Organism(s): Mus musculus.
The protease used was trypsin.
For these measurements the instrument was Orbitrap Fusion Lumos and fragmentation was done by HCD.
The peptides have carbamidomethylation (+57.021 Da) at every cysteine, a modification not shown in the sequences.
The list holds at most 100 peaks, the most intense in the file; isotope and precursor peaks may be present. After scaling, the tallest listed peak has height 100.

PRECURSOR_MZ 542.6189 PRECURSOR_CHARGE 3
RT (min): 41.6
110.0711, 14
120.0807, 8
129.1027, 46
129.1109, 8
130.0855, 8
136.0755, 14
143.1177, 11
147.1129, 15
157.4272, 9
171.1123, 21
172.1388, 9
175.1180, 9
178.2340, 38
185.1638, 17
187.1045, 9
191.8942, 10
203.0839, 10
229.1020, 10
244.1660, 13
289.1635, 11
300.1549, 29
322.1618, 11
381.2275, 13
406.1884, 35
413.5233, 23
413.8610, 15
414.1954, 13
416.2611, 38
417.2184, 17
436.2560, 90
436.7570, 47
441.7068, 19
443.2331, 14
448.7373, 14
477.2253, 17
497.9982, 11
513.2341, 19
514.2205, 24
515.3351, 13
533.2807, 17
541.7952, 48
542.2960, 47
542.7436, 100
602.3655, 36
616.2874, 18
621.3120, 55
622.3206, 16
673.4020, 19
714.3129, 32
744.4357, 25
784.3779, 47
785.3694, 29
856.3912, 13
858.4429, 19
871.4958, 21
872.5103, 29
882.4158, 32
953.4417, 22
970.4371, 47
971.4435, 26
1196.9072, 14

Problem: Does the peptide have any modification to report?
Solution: Yes. What should be reported: acetylation on the N-terminus.

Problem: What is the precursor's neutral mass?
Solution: 1624.835 Da [(m/z − 1.00728) × 3].

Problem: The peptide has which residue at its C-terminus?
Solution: R = arginine.

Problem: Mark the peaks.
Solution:
y4 416.2611
y6 602.3655
b7^2+ 406.1884
b6 714.3129
b8 882.4158
y8 744.4357
b9 953.4417
y7 673.4020
b8^2+ 441.7068
b9^2+ 477.2253
y5 515.3351
y1 175.1180

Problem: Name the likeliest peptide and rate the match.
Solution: [Acetyl]-ASQNRDPAAASVAAVR (0.99)

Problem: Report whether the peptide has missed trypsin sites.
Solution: The peptide has 1, after R5.